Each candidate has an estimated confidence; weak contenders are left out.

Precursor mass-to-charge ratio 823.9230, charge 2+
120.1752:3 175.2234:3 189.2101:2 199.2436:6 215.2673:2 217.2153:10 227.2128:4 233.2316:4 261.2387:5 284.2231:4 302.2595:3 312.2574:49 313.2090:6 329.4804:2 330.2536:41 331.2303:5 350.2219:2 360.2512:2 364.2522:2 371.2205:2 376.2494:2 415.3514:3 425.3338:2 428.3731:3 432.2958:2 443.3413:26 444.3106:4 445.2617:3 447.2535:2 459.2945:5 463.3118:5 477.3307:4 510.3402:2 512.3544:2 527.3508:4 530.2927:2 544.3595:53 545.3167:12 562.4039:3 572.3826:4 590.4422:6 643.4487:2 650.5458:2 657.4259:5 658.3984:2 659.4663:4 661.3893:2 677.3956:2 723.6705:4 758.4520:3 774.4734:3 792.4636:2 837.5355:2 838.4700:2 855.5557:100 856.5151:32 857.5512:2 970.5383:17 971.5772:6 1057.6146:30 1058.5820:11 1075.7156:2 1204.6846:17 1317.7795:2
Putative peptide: DTILFSDPTLPSGQR, probability 0.60
Measured neutral mass: 1645.831 Da
Peak labels: -

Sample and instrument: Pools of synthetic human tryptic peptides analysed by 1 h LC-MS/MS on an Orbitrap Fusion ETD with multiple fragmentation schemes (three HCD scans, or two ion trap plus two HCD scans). Method used for fragmentation: HCD. These are synthetic peptides, not a digest.